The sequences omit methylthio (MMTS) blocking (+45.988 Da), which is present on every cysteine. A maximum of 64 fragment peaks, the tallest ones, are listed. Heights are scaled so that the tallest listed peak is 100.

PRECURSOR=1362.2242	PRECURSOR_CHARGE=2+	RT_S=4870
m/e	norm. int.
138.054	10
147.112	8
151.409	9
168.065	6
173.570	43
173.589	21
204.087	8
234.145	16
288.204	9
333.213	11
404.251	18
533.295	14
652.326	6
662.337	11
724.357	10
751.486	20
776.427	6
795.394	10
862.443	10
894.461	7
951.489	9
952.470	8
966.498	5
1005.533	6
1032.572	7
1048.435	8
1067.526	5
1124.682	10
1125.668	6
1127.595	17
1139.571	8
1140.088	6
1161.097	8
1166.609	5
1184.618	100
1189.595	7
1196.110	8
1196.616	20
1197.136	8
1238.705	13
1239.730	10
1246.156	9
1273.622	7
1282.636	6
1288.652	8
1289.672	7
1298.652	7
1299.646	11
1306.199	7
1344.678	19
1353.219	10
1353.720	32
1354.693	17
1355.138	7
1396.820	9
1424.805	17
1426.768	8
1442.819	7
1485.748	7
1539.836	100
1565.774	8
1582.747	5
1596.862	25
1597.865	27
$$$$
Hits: {"IPIGTLRPYLNWN(+0.98)GPPASLEEAVSK": 0.99}
PTMs: deamidation on N13 | Formula: C125H195N31O37 | Precursor error: +0.3 ppm | Organism: Mus musculus | Observed mass: 2722.434 Da | Residues the ladder does not order: I1-R7, P8-L10, N11-W12, P15-A17, S18-L19
Explained peaks: [(147.112, "y1"), (234.145, "y2"), (333.213, "y3"), (404.251, "y4"), (533.295, "y5"), (662.337, "y6"), (862.443, "y8"), (1127.595, "y11"), (1184.618, "y12"), (1299.646, "y13"), (751.486, "b7"), (1124.682, "b10"), (1424.805, "b12"), (1539.836, "b13"), (1596.862, "b14"), (1196.110, "b22²⁺"), (1166.609, "y12-H2O"), (1582.747, "y15-NH3"), (966.498, "b18-NH3²⁺"), (1396.820, "a12"), (1353.219, "precursor-H2O²⁺"), (1353.720, "precursor-NH3²⁺"), (1196.616, "b22²⁺ 13C"), (1597.865, "b14 13C")]

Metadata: The sample was prepared from Mus musculus. Sample details: material: lacrimal gland; strain: NOR/LtJ (NOD-derived); health: Sjögren's disease model (dry eye); time: 38 weeks of age; extract: urea lysate, S-Trap tryptic digest. The proteins underwent trypsin digestion. Fragment spectra were generated by HCD and measured on Orbitrap Fusion ETD.